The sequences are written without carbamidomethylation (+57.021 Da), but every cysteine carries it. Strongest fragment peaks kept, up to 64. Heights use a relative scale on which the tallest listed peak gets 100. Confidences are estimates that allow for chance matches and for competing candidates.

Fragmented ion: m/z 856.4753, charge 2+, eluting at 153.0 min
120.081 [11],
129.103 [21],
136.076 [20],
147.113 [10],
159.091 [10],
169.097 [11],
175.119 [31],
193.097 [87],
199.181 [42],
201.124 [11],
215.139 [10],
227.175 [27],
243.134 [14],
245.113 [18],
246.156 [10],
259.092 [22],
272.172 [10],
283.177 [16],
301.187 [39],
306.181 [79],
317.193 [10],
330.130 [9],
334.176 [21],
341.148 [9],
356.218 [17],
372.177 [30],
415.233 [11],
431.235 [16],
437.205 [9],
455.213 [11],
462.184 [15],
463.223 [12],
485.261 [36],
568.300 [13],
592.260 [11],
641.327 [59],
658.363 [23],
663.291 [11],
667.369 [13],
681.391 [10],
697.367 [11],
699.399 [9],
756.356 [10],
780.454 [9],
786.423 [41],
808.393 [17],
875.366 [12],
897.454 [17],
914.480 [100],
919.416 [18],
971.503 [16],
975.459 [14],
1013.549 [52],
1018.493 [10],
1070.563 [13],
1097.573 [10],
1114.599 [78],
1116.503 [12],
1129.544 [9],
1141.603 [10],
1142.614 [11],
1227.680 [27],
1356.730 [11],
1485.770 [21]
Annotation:
- y1, 175.119
- y2, 246.156
- y3, 317.193
- y4, 431.235
- y6, 658.363
- y7, 786.423
- y8, 914.480
- y9, 1013.549
- y10, 1114.599
- y11, 1227.680
- y12, 1356.730
- y13, 1485.770
- b2, 227.175
- b3, 356.218
- b4, 485.261
- b6, 699.399
- y8-NH3, 897.454
- y10-NH3, 1097.573
- b7-H2O, 780.454
- a2, 199.181
- int TV, 201.124
- int LT, 215.139
- int IE, 243.134
- int EE, 259.092
- int IEE, 372.177
Hits: {"LIEELTVQQNLNAAR": 0.99}
Modified residues: none
Elemental formula: C73H126N22O25
Precursor error: +5.6 ppm
Share of listed intensity explained: 49%
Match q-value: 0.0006
Measured neutral mass: 1710.936 Da
Stretches of unproven order: N10-L11

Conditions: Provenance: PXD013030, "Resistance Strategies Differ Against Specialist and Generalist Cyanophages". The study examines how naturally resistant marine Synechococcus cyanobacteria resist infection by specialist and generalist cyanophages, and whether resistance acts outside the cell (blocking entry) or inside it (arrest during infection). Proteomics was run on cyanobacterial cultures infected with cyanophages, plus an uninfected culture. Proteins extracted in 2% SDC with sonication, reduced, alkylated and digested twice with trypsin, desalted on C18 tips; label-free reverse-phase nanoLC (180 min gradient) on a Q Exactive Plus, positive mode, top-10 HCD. Sample conditions: organism: Synechococcus; treatment: cyanophage infection. Protease used: trypsin. Fragmentation type: HCD.